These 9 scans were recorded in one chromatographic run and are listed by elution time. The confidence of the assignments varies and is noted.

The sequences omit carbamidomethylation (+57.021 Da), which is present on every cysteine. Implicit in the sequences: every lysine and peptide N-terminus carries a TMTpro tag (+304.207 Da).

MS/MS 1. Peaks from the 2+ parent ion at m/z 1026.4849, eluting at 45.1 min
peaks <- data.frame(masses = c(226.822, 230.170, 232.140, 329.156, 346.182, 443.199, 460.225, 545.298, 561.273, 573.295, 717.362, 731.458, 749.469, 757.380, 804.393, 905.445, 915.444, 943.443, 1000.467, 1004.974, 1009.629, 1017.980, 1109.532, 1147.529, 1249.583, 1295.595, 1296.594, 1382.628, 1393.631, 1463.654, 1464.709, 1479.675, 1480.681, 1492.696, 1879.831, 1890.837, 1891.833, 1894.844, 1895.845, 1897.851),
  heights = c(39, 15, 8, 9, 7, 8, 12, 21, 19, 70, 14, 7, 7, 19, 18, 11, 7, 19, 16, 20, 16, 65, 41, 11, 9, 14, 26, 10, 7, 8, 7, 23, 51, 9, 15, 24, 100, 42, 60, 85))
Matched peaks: y2 (232.140); y3 (346.182); y4 (460.225); y5 (561.273); y7 (717.362); y8 (804.393); y9 (905.445); y11 (1109.532); y13 (1295.595); y14 (1382.628); y15 (1479.675); b3 (573.295); b5 (757.380); b7 (943.443); b8 (1000.467); b9 (1147.529); y3-NH3 (329.156); y4-NH3 (443.199); a3 (545.298); a7 (915.444); precursor-NH3++ (1017.980)
Best candidate: NGN(-nh3)PSGEGFTSGVTNNGR (prob. 0.35) / N(-nh3)GNPSGEGFTSGVTNNGR (prob. 0.35)
These differ only in where the modification sits.

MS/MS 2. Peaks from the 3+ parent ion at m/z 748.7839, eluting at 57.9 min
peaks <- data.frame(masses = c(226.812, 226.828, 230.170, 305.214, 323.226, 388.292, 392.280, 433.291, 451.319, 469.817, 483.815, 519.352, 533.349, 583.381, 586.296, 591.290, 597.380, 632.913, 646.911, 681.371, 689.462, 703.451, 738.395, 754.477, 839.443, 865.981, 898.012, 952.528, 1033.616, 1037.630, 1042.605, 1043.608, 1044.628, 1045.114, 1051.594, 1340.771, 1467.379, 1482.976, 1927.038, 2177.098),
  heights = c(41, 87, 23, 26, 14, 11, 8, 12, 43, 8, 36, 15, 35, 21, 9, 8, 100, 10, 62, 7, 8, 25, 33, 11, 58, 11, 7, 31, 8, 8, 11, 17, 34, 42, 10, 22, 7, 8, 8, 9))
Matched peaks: y1 (451.319); y3 (681.371); y4 (738.395); y5 (839.443); y6 (952.528); y7 (1051.594); b3++ (433.291); b4++ (483.815); b5++ (533.349); b6++ (597.380); b7++ (646.911); b8++ (703.451); whole tag (305.214)
Best candidate: KGATVQVITGS(fo)DK (prob. 0.85)
Calculated mass: 2243.3307 Da
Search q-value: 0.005
Protein match: Large ribosomal subunit protein uL24 (rplX, Q6MPB7)

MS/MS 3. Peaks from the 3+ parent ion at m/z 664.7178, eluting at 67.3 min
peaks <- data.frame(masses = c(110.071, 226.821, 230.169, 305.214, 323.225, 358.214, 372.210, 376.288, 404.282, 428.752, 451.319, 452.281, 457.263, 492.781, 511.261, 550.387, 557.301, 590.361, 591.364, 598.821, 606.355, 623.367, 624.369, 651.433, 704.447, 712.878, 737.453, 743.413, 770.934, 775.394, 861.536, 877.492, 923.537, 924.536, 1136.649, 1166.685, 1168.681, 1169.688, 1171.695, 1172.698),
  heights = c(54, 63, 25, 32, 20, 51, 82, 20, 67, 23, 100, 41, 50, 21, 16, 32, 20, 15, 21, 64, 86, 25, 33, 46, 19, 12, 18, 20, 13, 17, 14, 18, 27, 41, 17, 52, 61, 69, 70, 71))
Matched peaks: y1 (451.319); y2 (550.387); y3 (651.433); y8 (1136.649); y12++ (770.934); b1 (452.281); b3 (606.355); b4 (743.413); b4++ (372.210); b5++ (428.752); b6++ (457.263); b7++ (492.781); b8++ (557.301); y5-H2O (861.536); b11-H2O++ (712.878); H immonium (110.071); whole tag (305.214)
Best candidate: FPGHLGAET(fo)VTVK (prob. 0.85)
Calculated mass: 1991.1337 Da
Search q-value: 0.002
Protein match: Large ribosomal subunit protein uL3 (rplC, Q6MJ15)

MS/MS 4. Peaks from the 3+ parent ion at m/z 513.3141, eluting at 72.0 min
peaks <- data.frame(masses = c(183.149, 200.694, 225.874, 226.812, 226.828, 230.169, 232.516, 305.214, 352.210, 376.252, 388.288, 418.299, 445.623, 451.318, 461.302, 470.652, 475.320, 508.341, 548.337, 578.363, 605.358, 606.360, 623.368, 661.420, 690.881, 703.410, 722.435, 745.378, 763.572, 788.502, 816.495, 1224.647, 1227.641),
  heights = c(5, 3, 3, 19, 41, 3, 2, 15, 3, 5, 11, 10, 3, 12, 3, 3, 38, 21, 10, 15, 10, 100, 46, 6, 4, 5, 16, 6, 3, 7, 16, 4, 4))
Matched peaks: y1 (451.318); y2 (508.341); y3 (623.368); y4 (722.435); b1 (418.299); b2 (475.320); b3 (606.360); b4 (703.410); b5 (816.495); y3-H2O (605.358); a3 (578.363); a5 (788.502); whole tag (305.214)
Best candidate: IGMPIVN(deam)GK (prob. 0.90)
Calculated mass: 1536.9195 Da

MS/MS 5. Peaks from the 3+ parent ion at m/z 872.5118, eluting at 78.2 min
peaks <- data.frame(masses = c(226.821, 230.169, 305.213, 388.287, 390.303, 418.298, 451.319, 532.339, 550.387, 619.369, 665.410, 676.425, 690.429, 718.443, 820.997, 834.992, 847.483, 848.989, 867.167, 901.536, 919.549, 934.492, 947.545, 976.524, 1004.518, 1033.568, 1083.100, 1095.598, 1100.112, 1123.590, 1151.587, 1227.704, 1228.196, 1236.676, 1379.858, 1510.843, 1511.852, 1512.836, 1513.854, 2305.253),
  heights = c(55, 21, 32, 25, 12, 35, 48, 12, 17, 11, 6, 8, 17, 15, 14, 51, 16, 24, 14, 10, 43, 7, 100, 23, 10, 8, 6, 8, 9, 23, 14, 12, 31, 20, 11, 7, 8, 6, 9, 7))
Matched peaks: y1 (451.319); y2 (550.387); y3 (665.410); y6 (947.545); y7 (1379.858); y7++ (690.429); b1 (418.298); b2 (532.339); b3 (619.369); b4 (718.443); b5 (847.483); b6 (976.524); b7 (1123.590); b8 (1236.676); b9++ (834.992); b13++ (1033.568); b14++ (1083.100); a1 (390.303); a7 (1095.598); whole tag (305.213)
Best candidate: INSVEEFIKPGQS(fo)VK (prob. 0.90)
Calculated mass: 2614.5152 Da
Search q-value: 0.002
Protein match: Small ribosomal subunit protein bS1 (rpsA, Q6MP05)

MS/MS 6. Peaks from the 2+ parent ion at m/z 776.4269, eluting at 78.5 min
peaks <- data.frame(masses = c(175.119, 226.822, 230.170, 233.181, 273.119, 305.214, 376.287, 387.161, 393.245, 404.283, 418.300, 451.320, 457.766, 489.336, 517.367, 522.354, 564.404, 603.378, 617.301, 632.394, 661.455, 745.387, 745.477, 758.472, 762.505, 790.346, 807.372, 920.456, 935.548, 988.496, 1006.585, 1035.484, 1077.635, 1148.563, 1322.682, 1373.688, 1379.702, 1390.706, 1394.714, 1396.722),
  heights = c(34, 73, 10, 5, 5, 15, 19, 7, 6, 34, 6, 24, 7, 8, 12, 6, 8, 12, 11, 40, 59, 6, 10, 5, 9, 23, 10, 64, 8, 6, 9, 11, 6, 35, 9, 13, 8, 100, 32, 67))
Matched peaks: y1 (175.119); y6 (617.301); y7 (807.372); y8 (920.456); y9 (1035.484); y10 (1148.563); b1 (404.283); b2 (517.367); b3 (632.394); b4 (745.477); b5 (935.548); b6 (1006.585); b7 (1077.635); y2-NH3 (273.119); y3-NH3 (387.161); y7-NH3 (790.346); a1 (376.287); whole tag (305.214)
Best candidate: VIDIW(kyn)AAANDR (prob. 0.90)
Calculated mass: 1550.8377 Da
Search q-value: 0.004

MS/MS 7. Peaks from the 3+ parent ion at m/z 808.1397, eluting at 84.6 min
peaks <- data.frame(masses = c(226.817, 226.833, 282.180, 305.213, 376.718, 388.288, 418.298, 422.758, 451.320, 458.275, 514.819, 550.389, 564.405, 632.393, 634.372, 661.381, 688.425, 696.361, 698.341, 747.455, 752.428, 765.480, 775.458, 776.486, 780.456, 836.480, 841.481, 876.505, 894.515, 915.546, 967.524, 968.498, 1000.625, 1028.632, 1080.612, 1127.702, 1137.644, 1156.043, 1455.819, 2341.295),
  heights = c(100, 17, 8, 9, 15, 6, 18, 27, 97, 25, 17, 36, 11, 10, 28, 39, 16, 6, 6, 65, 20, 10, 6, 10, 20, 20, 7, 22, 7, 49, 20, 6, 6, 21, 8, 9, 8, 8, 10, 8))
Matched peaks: y1 (451.320); y2 (550.389); y4 (765.480); y5 (894.515); y7 (1080.612); y8 (1137.644); b3 (634.372); b4 (747.455); b6 (915.546); b7 (1028.632); b8 (1127.702); y5-H2O (876.505); int LPA (282.180); whole tag (305.213)
Best candidate: SLELPAIVGTGSVT(fo)SQVK (prob. 0.80) / SLELPAIVGTGSVTS(fo)QVK (prob. 0.10)
These differ only in where the modification sits.

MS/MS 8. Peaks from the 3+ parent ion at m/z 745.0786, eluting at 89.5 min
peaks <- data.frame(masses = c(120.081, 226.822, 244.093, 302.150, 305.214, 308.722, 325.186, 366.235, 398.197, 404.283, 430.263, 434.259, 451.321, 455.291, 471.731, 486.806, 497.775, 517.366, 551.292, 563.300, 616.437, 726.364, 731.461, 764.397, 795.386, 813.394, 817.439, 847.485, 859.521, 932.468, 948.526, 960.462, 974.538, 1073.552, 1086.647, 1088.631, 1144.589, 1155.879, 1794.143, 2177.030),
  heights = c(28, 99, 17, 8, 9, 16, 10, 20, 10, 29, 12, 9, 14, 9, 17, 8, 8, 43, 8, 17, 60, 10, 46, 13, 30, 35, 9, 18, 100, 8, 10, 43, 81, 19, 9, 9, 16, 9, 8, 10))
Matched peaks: y5 (551.292); y7 (764.397); y9 (974.538); b1 (434.259); b2 (563.300); b3 (726.364); b4 (813.394); b5 (960.462); b6 (1073.552); b7 (1144.589); b4-H2O (795.386); a5 (932.468); int PIN (325.186); F immonium (120.081); whole tag (305.214)
Best candidate: EEYSFLAIPINVGGVYR with an M+2 precursor (prob. 0.90)
Calculated mass: 2230.1959 Da
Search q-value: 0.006
Protein match: Outer membrane protein beta-barrel domain-containing protein (Bd0486, Q6MQI0)

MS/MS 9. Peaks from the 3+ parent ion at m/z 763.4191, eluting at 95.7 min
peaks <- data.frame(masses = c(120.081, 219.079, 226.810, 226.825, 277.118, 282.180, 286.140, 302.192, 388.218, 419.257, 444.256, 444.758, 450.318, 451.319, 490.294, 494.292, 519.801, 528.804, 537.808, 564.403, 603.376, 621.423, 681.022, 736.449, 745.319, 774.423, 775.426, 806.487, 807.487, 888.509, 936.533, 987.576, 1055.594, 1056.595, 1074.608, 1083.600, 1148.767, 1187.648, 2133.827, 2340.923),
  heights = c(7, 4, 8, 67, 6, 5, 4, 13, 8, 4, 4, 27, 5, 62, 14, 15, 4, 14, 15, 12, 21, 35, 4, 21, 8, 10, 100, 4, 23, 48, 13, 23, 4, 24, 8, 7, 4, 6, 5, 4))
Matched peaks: y1 (451.319); y2 (564.403); y3 (621.423); y4 (736.449); y5 (807.487); y6 (936.533); y7 (1083.600); b1 (419.257); b2 (490.294); b3 (603.376); b5 (775.426); b6 (888.509); b7 (987.576); b8 (1074.608); b8-H2O (1056.595); b9-H2O (1187.648); int SM (219.079); int FE (277.118); int IGD (286.140); F immonium (120.081)
Best candidate: NAIGDIVSMFEAN(deam)GLK (prob. 0.99)
Calculated mass: 2287.2379 Da
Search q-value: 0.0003
Protein match: Nucleoside diphosphate kinase (ndk, Q6MGU4)

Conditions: Cleaved with trypsin. Instrument | Orbitrap Fusion Lumos.